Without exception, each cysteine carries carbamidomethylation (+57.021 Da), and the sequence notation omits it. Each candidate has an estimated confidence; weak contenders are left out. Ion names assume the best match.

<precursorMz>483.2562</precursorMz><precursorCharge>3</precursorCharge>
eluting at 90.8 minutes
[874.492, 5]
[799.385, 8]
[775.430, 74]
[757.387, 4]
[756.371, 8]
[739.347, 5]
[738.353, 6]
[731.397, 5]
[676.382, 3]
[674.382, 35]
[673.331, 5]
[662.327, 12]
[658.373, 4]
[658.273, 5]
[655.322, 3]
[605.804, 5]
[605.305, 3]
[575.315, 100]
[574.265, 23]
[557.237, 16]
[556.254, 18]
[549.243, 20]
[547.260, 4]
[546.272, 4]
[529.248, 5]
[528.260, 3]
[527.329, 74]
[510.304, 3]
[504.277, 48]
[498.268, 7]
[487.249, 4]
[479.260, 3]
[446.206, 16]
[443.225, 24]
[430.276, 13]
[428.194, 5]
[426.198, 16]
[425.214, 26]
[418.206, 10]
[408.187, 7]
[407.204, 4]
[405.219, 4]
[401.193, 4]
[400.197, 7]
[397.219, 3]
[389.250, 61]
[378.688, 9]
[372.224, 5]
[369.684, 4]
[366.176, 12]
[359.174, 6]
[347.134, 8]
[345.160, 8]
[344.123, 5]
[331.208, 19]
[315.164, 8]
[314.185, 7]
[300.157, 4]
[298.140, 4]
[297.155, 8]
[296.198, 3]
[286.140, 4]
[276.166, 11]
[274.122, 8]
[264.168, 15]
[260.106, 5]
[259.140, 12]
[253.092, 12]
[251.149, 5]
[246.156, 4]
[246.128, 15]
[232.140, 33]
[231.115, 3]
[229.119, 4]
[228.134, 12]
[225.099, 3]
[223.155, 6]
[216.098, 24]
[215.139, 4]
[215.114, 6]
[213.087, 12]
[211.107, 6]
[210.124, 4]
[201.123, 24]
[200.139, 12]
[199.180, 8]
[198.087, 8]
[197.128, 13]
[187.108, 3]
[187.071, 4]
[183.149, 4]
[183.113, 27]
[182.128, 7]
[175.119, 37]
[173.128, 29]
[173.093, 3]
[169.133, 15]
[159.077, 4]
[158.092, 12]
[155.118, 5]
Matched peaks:
175.119: y1 +R
276.166: y2 +T
389.250: y3 +L
504.277: y4 +D
575.315: y5 +A
674.382: y6 +V
775.430: y7 +T
874.492: y8 +V
228.134: b2 +QV
315.164: b3 +S
443.225: b4 +Q
574.265: b5 +M
673.331: b6 +V
158.092: y1-NH3
259.140: y2-NH3
372.224: y3-NH3
487.249: y4-NH3
210.124: b2-H2O
211.107: b2-NH3
297.155: b3-H2O
298.140: b3-NH3
425.214: b4-H2O
426.198: b4-NH3
556.254: b5-H2O
557.237: b5-NH3
655.322: b6-H2O
756.371: b7-H2O
200.139: a2
546.272: a5
159.077: internal AD-CO
173.128: internal VT-CO
183.113: internal VT-H2O
187.071: internal AD
187.108: internal VS
197.128: internal LT-H2O
198.087: internal SQ-H2O
201.123: internal VT
215.139: internal LT
216.098: internal SQ
229.119: internal DL
231.115: internal MV
260.106: internal QM
286.140: internal VAD
300.157: internal ADL
359.174: internal QMV
446.206: internal VSQM
Putative IDs:
1. QVSQMVTVADLTR (99%)
Mods: none
Calculated monoisotopic mass: 1446.7501 Da
Share of listed intensity explained: 62%
Cleavages seen: 11 of 12
Residues the ladder does not order: Q1-V2
Further peaks fit a co-eluting peptide: LLDHIKPDVVHIMADGR (4+), giving y2 232.140, y4 418.206, b4 479.260, y5 549.243, y6 662.327, y7 799.385

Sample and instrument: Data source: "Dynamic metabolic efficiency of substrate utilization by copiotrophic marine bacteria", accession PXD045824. Organisms in this study: Alteromonas macleodii and Ruegeria pomeroyi DSS-3. Sample details: strain: DSS-3; material: cells; medium: acetate. The proteins had been digested by trypsin. The experiment used Orbitrap Fusion as its mass spectrometer.